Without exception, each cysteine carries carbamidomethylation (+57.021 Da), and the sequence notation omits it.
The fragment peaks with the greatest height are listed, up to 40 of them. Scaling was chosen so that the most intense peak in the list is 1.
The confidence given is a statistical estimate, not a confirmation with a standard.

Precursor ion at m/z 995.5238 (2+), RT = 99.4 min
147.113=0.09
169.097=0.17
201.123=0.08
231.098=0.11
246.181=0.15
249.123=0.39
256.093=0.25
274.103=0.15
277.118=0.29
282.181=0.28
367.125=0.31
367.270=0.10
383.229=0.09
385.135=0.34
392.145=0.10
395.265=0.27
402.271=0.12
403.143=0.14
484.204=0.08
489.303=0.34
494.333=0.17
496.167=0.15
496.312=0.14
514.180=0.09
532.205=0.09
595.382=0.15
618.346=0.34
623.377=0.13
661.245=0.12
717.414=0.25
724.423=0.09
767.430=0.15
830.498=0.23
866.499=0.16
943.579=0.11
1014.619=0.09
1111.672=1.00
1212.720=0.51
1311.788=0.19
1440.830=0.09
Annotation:
- y1+ +K, 147.113
- y2+ +V, 246.181
- y4+ +GV, 402.271
- y5+ +S, 489.303
- y6+ +E, 618.346
- y7+ +V, 717.414
- y8+ +L, 830.498
- y9+ +L, 943.579
- y10+ +A, 1014.619
- y11+ +P, 1111.672
- y12+ +T, 1212.720
- y13+ +V, 1311.788
- y14+ +E, 1440.830
- b2+ +FE, 277.118
- b3+ +D, 392.145
- b5-H2O+, 532.205
- b6-H2O+, 661.245
- a2+, 249.123
- internal-PA, 169.097
- internal-VT, 201.123
- internal-TE, 231.098
- internal-DGT-H2O, 256.093
- internal-DGT, 274.103
- internal-PAL, 282.181
- internal-TPAL, 383.229
- internal-PALL, 395.265
- internal-EDGT, 403.143
- internal-PALLV, 494.333
- internal-PALLVE, 623.377
Match: FEDGTEVTPALLVESGVVK 0.99
Modified residues: none; Monoisotopic mass: 1989.0306 Da; Precursor mass error: +1.2 ppm; Share of listed intensity explained: 78%; Bond coverage: 15 of 18; Taxon: Staphylococcus aureus; Measured neutral mass: 1989.033 Da; Order not fixed by the main ion series: F1-E2, G4-T5, G16-V17

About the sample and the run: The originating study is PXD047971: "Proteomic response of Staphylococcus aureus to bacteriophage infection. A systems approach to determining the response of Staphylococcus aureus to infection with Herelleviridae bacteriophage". This one is from Staphylococcus aureus. Sample conditions: strain: SA191REV (sequence type 239); material: cells; medium: LB. Digestion of the proteins employed trypsin. The instrument in this experiment was Q Exactive HF.